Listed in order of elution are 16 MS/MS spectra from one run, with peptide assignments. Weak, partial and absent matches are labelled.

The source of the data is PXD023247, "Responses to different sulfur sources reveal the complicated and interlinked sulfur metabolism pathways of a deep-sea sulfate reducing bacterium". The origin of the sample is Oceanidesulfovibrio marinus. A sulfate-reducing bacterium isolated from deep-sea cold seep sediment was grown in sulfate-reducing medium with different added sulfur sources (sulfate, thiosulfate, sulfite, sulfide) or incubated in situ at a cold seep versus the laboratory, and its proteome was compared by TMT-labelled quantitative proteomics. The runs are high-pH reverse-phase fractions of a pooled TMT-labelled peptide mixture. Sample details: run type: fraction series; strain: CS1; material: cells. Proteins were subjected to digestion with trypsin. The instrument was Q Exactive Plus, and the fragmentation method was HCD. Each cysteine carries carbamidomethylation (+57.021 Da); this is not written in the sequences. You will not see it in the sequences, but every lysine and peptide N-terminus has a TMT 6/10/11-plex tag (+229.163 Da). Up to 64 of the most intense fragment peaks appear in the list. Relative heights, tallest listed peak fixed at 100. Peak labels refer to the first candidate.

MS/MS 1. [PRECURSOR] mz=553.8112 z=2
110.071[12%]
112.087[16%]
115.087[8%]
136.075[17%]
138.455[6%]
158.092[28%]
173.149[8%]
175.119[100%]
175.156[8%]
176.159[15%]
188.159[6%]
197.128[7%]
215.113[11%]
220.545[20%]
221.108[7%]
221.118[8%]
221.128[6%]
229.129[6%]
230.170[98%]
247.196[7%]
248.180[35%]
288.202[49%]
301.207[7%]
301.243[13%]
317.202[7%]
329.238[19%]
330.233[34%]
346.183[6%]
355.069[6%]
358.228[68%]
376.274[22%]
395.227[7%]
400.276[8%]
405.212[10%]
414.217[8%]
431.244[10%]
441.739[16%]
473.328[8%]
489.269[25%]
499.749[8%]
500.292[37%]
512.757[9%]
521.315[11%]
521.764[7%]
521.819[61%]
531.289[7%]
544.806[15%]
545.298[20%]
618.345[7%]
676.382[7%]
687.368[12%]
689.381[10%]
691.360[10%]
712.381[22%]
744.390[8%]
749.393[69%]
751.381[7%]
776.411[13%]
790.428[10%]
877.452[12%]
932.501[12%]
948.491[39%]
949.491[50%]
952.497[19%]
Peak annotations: 112.087 -> Imm-R-NH3, 136.075 -> Imm-Y, 158.092 -> y1-NH3+, 175.119 -> y1+, 215.113 -> y2-NH3+, 230.170 -> intact tag, 330.233 -> a1+, 358.228 -> b1+, 544.806 -> parent-H2O++, 545.298 -> parent-NH3++, 618.345 -> b3+, 689.381 -> b4+, 749.393 -> y7+, 776.411 -> b5+, 932.501 -> b7+
Candidates, best first: {"QPYASVGR": "70%"}

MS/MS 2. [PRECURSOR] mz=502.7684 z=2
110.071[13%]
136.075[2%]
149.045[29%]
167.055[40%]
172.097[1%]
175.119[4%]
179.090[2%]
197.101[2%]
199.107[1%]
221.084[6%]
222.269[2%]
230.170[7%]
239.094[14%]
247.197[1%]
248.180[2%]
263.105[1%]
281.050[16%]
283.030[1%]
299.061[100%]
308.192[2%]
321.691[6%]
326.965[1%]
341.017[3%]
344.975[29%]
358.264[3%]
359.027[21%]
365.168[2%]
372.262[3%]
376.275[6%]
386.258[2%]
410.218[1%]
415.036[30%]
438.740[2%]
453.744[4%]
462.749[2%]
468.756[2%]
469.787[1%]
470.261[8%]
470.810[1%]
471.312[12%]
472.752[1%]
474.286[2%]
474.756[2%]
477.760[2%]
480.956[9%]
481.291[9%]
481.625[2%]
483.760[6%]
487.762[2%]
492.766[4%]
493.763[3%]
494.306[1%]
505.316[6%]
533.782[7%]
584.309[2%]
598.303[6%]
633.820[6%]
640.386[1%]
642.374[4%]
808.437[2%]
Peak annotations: no assignments
Candidates, best first: unidentified

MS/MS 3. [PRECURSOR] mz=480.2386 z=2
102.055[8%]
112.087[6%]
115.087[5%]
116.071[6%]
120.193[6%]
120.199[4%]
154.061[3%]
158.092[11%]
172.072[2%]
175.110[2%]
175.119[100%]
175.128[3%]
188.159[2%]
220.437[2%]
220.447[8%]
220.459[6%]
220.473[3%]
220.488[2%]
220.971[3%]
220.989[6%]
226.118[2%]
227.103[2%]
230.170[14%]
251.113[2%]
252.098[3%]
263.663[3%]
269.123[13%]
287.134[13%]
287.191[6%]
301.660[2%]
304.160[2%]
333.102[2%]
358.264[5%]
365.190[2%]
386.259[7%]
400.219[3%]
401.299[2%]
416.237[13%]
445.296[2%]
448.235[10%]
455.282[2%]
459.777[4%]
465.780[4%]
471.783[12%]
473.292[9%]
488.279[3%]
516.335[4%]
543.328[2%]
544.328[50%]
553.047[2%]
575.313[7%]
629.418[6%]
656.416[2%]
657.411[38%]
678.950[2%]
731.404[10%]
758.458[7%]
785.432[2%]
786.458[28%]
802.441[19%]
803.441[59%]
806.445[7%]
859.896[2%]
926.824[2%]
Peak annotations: no assignments
Candidates, best first: none found

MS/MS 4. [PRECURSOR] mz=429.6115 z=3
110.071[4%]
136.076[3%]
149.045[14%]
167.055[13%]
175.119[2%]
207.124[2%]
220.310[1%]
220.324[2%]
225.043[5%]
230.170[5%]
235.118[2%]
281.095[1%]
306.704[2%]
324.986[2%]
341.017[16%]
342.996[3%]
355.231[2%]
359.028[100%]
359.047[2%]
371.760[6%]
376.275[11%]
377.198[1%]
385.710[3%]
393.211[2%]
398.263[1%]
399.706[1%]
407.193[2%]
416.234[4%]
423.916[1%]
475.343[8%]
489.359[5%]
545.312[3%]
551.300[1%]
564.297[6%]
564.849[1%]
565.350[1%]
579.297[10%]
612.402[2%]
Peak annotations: no assignments
Candidates, best first: no peptide assigned

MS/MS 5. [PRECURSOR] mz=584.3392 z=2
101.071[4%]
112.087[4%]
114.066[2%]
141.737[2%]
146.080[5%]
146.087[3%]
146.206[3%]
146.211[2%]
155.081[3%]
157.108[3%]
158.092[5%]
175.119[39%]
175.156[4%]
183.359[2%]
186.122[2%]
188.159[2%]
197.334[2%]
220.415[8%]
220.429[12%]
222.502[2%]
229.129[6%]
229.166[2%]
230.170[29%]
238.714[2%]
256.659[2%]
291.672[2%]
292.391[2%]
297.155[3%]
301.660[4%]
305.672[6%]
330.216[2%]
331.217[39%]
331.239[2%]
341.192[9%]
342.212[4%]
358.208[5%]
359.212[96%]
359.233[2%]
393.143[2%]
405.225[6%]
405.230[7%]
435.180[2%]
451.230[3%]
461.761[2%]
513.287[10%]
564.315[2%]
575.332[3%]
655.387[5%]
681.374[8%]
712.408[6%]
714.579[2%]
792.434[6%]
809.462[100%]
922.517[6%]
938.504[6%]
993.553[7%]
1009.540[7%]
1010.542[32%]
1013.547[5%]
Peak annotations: 101.071 -> Imm-Q, 112.087 -> Imm-R-NH3, 155.081 -> internal-PG, 157.108 -> y1-H2O+, 158.092 -> y1-NH3+, 175.119 -> y1+, 229.129 -> y2-NH3+, 230.170 -> intact tag, 297.155 -> internal-PAQ, 331.217 -> a1+, 342.212 -> y3-NH3+, 359.212 -> b1+, 405.230 -> y8++, 451.230 -> internal-PGPAQ, 513.287 -> b3+, 564.315 -> internal-PGPAQL, 575.332 -> parent-H2O++, 655.387 -> y6+, 681.374 -> b5+, 712.408 -> y7+, 792.434 -> y8-NH3+, 809.462 -> y8+, 922.517 -> b7+, 993.553 -> b8+
Candidates, best first: {"EPGPAQLAR": "95%"}
Calculated monoisotopic mass: 1166.6611 Da
Bond coverage: 6 of 8

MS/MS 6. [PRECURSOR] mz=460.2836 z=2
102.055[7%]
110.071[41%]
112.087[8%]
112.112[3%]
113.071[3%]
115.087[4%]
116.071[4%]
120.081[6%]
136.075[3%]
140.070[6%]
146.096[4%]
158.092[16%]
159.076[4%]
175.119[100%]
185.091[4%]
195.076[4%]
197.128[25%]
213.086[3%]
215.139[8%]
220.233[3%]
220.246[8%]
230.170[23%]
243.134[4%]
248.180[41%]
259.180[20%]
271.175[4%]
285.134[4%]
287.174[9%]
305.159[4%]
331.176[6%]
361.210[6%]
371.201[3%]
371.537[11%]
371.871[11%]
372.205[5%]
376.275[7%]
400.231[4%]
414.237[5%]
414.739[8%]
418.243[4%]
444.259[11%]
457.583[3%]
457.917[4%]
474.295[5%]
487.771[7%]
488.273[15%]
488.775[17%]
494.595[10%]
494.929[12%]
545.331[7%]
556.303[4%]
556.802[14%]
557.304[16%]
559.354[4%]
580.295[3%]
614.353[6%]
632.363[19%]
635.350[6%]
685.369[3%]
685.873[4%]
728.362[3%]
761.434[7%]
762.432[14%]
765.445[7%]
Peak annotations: no assignments
Candidates, best first: no peptide assigned

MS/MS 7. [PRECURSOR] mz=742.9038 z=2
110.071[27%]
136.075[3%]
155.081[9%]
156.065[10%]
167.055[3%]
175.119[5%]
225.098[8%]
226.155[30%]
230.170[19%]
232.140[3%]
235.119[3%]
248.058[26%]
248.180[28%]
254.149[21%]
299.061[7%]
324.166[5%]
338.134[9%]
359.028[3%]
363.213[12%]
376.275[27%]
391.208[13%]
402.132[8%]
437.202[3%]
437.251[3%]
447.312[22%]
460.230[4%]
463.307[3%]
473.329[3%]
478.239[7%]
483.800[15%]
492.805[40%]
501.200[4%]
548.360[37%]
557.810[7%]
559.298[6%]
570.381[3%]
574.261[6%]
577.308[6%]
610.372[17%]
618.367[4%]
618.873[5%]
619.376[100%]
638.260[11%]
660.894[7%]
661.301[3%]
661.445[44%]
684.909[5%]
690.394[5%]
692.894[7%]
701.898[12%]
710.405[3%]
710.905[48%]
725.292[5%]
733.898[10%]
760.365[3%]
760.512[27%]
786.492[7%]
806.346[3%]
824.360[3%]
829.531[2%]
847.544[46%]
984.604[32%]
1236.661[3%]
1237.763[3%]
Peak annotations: no assignments
Candidates, best first: not identified

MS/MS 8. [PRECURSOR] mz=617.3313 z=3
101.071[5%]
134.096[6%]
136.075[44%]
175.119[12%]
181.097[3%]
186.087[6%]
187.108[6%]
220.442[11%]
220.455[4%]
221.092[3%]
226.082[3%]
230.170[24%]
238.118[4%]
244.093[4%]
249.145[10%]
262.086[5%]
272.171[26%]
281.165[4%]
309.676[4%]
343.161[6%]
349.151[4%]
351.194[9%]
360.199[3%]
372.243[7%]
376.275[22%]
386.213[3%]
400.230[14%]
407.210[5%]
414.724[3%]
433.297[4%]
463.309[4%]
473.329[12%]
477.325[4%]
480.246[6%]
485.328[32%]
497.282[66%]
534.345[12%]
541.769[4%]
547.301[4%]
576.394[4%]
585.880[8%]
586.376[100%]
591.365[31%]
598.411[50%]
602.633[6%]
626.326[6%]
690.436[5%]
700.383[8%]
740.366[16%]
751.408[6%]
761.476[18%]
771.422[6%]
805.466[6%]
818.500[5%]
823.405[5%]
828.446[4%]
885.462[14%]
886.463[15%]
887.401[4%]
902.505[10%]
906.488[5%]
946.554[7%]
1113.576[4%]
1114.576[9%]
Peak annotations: no assignments
Candidates, best first: none found

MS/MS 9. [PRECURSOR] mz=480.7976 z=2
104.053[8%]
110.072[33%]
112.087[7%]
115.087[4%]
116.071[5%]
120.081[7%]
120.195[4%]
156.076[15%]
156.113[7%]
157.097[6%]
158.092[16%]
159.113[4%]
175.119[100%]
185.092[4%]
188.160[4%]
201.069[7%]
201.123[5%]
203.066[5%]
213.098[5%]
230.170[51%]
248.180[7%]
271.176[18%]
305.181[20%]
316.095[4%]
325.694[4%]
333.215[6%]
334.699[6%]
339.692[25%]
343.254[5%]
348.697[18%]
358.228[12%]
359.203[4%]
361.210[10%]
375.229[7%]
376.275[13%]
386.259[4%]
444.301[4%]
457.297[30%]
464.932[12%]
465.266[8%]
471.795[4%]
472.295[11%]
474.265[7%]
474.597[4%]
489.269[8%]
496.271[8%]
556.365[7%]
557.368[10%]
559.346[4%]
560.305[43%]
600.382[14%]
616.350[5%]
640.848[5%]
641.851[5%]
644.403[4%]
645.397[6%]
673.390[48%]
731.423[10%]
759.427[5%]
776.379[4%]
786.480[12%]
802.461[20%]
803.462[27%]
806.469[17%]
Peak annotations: no assignments
Candidates, best first: not identified

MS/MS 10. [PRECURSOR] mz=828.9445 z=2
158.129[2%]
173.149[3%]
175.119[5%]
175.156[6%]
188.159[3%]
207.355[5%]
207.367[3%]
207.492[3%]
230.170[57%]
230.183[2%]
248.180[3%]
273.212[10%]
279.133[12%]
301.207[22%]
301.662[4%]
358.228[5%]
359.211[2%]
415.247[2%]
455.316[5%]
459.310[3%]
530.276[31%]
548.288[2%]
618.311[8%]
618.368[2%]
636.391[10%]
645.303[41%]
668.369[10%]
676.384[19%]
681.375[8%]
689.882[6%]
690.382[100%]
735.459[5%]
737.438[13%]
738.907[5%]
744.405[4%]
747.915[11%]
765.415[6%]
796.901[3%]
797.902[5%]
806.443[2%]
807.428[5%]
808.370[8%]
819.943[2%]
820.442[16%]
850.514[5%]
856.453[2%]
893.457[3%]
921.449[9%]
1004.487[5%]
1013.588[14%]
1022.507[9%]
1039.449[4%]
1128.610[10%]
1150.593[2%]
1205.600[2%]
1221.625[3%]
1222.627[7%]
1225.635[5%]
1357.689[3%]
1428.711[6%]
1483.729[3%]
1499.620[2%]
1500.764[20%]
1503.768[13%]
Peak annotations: no assignments
Candidates, best first: no reliable match

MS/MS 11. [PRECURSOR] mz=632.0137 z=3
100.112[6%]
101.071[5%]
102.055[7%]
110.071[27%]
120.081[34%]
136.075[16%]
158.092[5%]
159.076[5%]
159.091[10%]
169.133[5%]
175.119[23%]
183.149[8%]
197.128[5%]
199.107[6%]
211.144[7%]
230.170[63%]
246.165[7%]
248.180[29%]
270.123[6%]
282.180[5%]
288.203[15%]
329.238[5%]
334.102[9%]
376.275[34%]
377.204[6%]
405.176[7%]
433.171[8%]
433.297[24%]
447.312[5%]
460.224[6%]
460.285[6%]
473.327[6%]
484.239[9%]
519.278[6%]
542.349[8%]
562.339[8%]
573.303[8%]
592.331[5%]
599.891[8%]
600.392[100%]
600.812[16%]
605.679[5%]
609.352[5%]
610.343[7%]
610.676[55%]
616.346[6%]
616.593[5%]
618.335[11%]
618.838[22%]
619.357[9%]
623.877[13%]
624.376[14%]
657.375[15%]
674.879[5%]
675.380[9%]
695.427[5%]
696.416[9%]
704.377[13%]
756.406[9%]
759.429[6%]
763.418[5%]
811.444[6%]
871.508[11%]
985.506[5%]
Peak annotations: no assignments
Candidates, best first: unassigned

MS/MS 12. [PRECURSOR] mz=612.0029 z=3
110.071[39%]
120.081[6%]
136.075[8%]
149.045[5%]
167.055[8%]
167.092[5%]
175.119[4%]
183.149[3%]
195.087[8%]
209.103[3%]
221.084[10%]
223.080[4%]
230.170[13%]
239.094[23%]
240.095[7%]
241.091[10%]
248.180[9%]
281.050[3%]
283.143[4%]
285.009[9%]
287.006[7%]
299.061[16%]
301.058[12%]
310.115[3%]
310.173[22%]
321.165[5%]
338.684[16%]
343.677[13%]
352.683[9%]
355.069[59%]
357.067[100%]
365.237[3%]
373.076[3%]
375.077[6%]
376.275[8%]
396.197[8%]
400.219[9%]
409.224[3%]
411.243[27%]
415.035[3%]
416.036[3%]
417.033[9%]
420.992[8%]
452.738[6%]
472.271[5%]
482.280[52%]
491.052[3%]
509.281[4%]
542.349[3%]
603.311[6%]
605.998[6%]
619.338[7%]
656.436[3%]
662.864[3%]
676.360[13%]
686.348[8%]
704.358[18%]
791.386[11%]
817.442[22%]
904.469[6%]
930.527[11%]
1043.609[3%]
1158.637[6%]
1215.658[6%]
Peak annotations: no assignments
Candidates, best first: unidentified

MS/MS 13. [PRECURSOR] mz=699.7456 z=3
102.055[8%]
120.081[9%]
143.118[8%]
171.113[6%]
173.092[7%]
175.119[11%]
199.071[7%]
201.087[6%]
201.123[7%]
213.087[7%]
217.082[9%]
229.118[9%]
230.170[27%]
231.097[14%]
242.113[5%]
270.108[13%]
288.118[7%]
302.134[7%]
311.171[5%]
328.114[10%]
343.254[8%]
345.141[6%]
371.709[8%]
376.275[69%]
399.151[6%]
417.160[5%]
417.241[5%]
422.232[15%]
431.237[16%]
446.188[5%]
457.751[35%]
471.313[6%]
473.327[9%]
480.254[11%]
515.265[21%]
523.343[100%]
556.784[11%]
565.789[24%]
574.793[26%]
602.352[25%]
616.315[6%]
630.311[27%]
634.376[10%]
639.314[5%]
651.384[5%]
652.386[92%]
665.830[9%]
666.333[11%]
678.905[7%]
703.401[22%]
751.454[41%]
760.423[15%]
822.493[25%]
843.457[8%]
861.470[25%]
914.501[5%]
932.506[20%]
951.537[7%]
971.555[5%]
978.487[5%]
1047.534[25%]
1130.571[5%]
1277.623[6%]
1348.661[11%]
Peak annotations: no assignments
Candidates, best first: unknown
Several fragments fit a peptide of similar m/z: LAGMTGTADTEAVEFK, charge 3, m/z 700.38; its peaks: 376.275 -> y1+, 471.313 -> b3+, 523.343 -> y2+, 602.352 -> b4+, 652.386 -> y3+, 703.401 -> b5+, 751.454 -> y4+, 760.423 -> b6+, 822.493 -> y5+, 861.470 -> b7+, 932.506 -> b8+, 951.537 -> y6+, 1047.534 -> b9+, 1277.623 -> b11+, 1348.661 -> b12+

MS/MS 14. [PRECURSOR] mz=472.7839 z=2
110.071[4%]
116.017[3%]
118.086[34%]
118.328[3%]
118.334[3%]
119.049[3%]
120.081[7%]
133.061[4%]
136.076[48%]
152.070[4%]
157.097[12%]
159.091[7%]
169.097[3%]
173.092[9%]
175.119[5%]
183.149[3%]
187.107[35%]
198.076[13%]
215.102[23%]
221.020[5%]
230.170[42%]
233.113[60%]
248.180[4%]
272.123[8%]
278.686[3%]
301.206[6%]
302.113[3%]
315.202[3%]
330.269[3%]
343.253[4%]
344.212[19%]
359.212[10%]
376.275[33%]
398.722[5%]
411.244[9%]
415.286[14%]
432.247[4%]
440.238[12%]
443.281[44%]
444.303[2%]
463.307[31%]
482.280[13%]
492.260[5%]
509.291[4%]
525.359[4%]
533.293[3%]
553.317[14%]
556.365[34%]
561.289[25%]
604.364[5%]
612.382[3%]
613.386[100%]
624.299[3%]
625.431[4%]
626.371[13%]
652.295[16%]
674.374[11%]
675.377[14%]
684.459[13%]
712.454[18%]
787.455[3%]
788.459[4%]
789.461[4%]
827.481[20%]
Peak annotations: 118.086 -> y1+, 157.097 -> internal-GV, 215.102 -> y2-H2O+, 230.170 -> intact tag, 233.113 -> y2+, 272.123 -> internal-GVD, 344.212 -> b1+, 415.286 -> a2+, 443.281 -> b2+, 556.365 -> b3+, 613.386 -> b4+, 684.459 -> a5+, 712.454 -> b5+, 827.481 -> b6+
Candidates, best first: {"NVLGVDV": "85%"}
Calculated monoisotopic mass: 943.5541 Da
Bond coverage: 6 of 6
Protein: Rubrerythrin family protein (DQK91_18445, A0A6P1ZBK7)
Probably mixed in: AMELLYSK, charge 3, m/z 471.61; its peaks: 376.275 -> y1+, 432.247 -> b2+, 463.307 -> y2+, 561.289 -> b3+, 626.371 -> y3+, 674.374 -> b4+, 787.455 -> b5+

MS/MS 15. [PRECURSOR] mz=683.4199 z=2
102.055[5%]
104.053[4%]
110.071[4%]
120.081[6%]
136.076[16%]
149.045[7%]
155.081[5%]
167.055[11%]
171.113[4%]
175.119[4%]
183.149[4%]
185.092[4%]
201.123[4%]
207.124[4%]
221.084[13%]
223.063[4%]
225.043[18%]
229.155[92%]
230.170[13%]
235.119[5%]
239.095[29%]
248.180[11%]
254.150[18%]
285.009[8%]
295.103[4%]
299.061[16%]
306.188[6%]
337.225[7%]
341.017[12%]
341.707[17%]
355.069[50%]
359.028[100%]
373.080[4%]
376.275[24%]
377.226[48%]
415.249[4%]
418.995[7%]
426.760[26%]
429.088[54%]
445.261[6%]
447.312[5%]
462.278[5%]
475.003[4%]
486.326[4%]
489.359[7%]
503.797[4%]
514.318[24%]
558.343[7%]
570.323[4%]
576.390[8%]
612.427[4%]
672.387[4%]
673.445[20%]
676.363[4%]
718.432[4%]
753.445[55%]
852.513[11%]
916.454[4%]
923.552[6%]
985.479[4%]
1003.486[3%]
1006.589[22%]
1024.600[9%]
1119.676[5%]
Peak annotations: 229.155 -> y2+, 230.170 -> intact tag, 415.249 -> b2+, 486.326 -> a3+, 514.318 -> b3+, 753.445 -> b6+, 852.513 -> b7+, 923.552 -> b8+, 1006.589 -> b9-H2O+, 1024.600 -> b9+, 1119.676 -> b10-H2O+
Candidates, best first: {"ANVPAAVATIPL": "95%"}
Calculated monoisotopic mass: 1364.8230 Da
Bond coverage: 7 of 11
Probably mixed in: NTINEDSLEMVTSYVEPSLK, charge 4, m/z 682.61; its peaks: 376.275 -> y1+, 445.261 -> b2+, 489.359 -> y2+, 558.343 -> b3+, 576.390 -> y3+, 672.387 -> b4+, 673.445 -> y4+, 916.454 -> b6+, 1003.486 -> b7+

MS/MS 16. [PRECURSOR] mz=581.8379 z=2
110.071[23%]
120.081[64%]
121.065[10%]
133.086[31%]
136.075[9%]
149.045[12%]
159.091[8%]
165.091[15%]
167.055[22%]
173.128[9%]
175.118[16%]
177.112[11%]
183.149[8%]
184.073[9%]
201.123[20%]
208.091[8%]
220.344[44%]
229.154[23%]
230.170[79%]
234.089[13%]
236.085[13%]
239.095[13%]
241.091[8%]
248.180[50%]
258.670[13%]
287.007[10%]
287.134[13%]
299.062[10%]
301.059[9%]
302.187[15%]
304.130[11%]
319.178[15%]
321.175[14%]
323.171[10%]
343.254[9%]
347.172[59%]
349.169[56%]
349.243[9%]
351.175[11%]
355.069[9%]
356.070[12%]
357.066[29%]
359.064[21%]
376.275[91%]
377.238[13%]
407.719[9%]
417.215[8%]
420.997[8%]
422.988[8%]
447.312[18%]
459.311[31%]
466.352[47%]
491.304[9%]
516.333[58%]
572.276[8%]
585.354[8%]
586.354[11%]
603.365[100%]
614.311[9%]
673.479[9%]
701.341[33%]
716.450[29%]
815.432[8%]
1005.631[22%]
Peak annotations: no assignments
Candidates, best first: not identified